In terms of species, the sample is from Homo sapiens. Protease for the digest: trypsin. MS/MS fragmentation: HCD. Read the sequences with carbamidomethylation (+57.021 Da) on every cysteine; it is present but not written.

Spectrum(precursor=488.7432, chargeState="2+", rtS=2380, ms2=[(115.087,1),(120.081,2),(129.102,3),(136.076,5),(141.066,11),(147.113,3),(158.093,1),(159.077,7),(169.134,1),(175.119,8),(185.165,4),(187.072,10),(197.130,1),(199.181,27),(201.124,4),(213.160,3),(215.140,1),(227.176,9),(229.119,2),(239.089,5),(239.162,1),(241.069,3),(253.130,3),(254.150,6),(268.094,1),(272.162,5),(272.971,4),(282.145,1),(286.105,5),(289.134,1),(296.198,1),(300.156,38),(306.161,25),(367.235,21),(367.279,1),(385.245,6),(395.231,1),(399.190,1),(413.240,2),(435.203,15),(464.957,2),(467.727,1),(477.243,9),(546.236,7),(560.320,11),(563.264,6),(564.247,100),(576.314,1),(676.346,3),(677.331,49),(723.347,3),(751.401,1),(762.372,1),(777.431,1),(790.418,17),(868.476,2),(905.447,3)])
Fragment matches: 175.119 = y1 +R; 306.161 = y2 +M; 435.203 = y3 +Q(+0.98); 564.247 = y4 +E; 677.331 = y5 +I; 790.418 = y6 +L; 905.447 = y7 +D; 187.072 = b2 +AD; 300.156 = b3 +L; 413.240 = b4 +I; 158.093 = y1-NH3; 289.134 = y2-NH3; 546.236 = y4-H2O; 282.145 = b3-H2O; 395.231 = b4-H2O; 159.077 = a2; 272.162 = a3; 385.245 = a4; 199.181 = LI-CO internal; 201.124 = DL-CO internal; 227.176 = LI internal; 229.119 = DL internal
Sequence: ADLIEQ(+0.98)MR, 99%
Molecular formula: C40H69N11O15S
Theoretical neutral mass: 975.4695 Da
Precursor error: +2.4 ppm
Matched intensity: 72%
Measured neutral mass: 975.472 Da
Order not shown by the fragments: none